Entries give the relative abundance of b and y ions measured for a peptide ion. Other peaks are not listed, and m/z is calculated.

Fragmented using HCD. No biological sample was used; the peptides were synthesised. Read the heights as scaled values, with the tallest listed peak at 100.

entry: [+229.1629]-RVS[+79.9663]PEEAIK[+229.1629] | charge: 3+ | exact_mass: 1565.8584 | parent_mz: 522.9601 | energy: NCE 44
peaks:
(193.639 75) = b1++
(243.174 8) = b2++
(326.673 3) = b3++
(376.276 100) = y1
(386.271 19) = b1
(439.720 3) = b5++
(458.271 1) = y6++
(485.340 3) = b2
(489.360 39) = y2
(504.242 4) = b6++
(560.397 35) = y3
(689.440 17) = y4
(818.482 4) = y5
(915.535 7) = y6

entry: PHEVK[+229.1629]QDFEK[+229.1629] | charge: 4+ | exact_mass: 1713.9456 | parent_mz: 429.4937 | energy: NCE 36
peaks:
(232.119 2) = b4++
(235.119 62) = b2
(274.167 4) = b5+++
(326.697 1) = y3++
(355.196 3) = b7+++
(364.162 16) = b3
(376.276 100) = y1
(410.748 40) = b5++
(463.230 5) = b4
(474.777 10) = b6++
(505.318 74) = y2
(532.290 25) = b7++
(605.825 3) = b8++
(652.387 8) = y3
(767.414 4) = y4

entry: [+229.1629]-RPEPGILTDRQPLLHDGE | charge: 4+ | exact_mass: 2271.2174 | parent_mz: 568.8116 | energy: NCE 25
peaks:
(148.060 3) = y1
(205.082 2) = y2
(306.687 10) = b3++
(320.109 5) = y3
(455.600 5) = b10+++
(457.168 4) = y4
(496.808 1) = b7++
(498.286 3) = b11+++
(532.778 6) = y9++
(554.293 2) = y15+++
(568.332 100) = b13+++
(604.845 6) = b9++
(606.026 20) = b14+++
(651.713 8) = b15+++
(690.055 1) = b16+++
(780.389 1) = y7
(830.936 3) = y15++
(908.536 2) = b14++

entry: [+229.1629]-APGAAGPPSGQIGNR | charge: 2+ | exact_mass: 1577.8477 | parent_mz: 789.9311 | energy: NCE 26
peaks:
(175.119 6) = y1
(301.207 100) = b1
(346.183 4) = y3
(398.260 2) = b2
(455.282 2) = b3
(459.267 2) = y4
(463.246 2) = y9++
(491.757 1) = y10++
(526.319 12) = b4
(597.356 18) = b5
(639.831 78) = y14++
(644.347 2) = y6
(654.377 18) = b6
(828.432 3) = y8
(925.485 16) = y9
(935.515 2) = b9
(982.506 19) = y10
(1053.544 12) = y11
(1120.595 5) = b11
(1124.581 2) = y12
(1181.602 5) = y13
(1233.679 4) = b12
(1278.655 98) = y14
(1404.743 4) = b14

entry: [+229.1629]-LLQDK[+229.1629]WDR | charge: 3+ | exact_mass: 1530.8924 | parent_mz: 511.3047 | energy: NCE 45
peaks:
(175.119 100) = y1
(290.146 7) = y2
(343.254 53) = b1
(417.245 15) = y4++
(456.338 26) = b2
(474.759 2) = y5++
(476.225 7) = y3
(528.845 6) = b5++
(538.788 1) = y6++
(584.397 10) = b3
(595.330 3) = y7++
(699.424 31) = b4
(833.483 3) = y4
(948.510 2) = y5
(1076.569 1) = y6
(1189.653 2) = y7

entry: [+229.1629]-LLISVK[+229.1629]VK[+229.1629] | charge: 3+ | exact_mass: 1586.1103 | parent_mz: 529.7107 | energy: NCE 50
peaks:
(343.254 100) = b1
(376.276 53) = y1
(416.805 2) = y3++
(456.338 78) = b2
(466.339 2) = y4++
(475.344 32) = y2
(509.855 5) = y5++
(556.894 3) = b6++
(566.397 3) = y6++
(569.422 31) = b3
(622.939 2) = y7++
(656.454 33) = b4
(755.523 7) = b5
(832.602 6) = y3
(931.670 2) = y4
(1018.703 6) = y5
(1131.786 2) = y6

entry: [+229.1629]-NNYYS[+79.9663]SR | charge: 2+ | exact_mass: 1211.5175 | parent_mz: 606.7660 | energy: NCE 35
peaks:
(175.119 100) = y1
(262.151 72) = y2
(344.213 30) = b1
(458.256 61) = b2
(621.319 78) = b3
(784.383 24) = b4

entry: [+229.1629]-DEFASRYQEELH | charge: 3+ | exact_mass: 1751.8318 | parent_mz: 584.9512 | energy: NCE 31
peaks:
(156.077 83) = y1
(269.161 18) = y2
(345.197 3) = b1
(398.203 2) = y3
(468.243 4) = b6++
(474.240 5) = b2
(527.246 1) = y4
(549.775 2) = b7++
(613.804 4) = b8++
(621.308 3) = b3
(640.307 2) = y10++
(678.325 13) = b9++
(692.345 2) = b4
(704.828 2) = y11++
(742.846 100) = b10++
(799.388 70) = b11++
(818.368 2) = y6